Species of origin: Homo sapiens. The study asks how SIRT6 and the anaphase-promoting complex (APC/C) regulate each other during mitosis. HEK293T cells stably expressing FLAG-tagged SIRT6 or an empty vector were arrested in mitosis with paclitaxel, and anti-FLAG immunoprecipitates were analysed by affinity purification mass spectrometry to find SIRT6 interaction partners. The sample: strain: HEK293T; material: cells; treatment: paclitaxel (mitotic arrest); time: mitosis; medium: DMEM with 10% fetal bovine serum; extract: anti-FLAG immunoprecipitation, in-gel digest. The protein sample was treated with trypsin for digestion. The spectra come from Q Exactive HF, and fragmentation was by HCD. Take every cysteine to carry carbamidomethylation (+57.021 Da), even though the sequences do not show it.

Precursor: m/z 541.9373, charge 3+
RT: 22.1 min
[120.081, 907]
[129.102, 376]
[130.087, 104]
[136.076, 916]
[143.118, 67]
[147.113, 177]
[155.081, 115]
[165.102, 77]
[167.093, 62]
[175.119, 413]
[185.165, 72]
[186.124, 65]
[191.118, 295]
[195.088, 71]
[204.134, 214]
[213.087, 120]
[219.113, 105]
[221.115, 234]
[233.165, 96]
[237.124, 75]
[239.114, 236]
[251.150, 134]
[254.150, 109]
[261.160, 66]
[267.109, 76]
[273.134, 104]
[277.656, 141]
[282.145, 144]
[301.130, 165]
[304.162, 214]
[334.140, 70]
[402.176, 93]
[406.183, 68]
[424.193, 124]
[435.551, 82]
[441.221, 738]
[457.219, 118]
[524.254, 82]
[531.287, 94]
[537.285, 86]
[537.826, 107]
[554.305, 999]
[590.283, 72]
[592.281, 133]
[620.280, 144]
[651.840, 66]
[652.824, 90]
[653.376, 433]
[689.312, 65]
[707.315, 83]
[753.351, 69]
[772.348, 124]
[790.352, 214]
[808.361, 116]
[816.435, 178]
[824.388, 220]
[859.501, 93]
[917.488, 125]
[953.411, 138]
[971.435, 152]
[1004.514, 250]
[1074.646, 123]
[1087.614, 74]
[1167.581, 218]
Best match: AFTHYSTYVLHER
Posterior probability: 99%
Modifications: none
Formula: C75H106N20O21
Monoisotopic mass: 1622.7841 Da
Precursor mass error: +3.6 ppm
Backbone bonds with an ion: 11 of 12
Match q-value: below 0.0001
Protein match: Zinc finger protein 460 (ZNF460, Q14592)
Fragment ions:
- imm(F), 120.081
- imm(Y), 136.076
- y1, 175.119
- a2, 191.118
- b2, 219.113
- y3++, 221.115
- int TH, 239.114
- int LH, 251.150
- int HE, 267.109
- int HY-CO, 273.134
- y4++, 277.656
- int HY, 301.130
- y2, 304.162
- int THY, 402.176
- y3-NH3, 424.193
- y10+++, 435.551
- y3, 441.221
- b4, 457.219
- y4, 554.305
- b5, 620.280
- y10++, 652.824
- y5, 653.376
- b6, 707.315
- b7-H2O, 790.352
- b7, 808.361
- y6, 816.435
- y7, 917.488
- b8-H2O, 953.411
- b8, 971.435
- y8, 1004.514
- y9, 1167.581